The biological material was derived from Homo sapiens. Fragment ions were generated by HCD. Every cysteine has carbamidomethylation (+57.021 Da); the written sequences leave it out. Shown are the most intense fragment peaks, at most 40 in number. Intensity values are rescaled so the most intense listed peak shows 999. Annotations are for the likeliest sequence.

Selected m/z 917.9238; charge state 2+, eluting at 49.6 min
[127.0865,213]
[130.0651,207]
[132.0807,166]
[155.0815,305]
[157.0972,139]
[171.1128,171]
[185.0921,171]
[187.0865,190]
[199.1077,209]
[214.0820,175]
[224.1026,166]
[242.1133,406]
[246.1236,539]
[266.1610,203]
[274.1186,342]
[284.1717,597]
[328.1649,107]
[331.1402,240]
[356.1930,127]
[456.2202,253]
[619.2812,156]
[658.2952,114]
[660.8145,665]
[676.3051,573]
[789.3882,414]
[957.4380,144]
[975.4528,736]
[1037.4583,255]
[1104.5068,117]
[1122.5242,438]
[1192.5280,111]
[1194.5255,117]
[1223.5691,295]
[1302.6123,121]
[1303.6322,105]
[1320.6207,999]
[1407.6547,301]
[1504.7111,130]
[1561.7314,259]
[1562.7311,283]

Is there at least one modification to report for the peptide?
Nope.

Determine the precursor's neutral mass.
Applying (m/z − 1.00728) × 2 yields 1833.833 Da.

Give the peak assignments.
1320.62 [y12]; 975.45 [y9]; 660.81 [y12++]; 284.17 [y2]; 676.31 [y6]; 246.12 [a2]; 1122.52 [y10]; 789.39 [y7]; 242.11 [int. GPS]; 274.12 [b2]; 155.08 [int. GP]; 1407.65 [y13]; 1223.57 [y11]; 1562.73 [y15 isotope]; 1561.73 [y15]; 456.22 [y4]; 331.14 [b3]; 127.09 [int. GP-CO]; 199.11 [int. PT]; 266.16 [y2-H2O]; 185.09 [int. PS]; 171.11 [int. LG]; 224.10 [int. GPS-H2O]; 619.28 [y5]; 957.44 [y9-H2O]; 157.10 [int. PS-CO]; 1504.71 [y14]; 1302.61 [y12-H2O]; 1104.51 [y10-H2O]; 658.30 [y6-H2O]

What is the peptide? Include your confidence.
SWGPSPTFGELGYGDHK, very strong

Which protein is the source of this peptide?
Protein RCC2 (RCC2, Q9P258), residues 452 to 468.

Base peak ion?
At m/z 1320.6207 the ion is y12, which denotes the last 12 residues (PTFGELGYGDHK), charge 1+.

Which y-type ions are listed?
y2, y4, y5, y6, y7, y9, y10, y11, y12, y13, y14 and y15.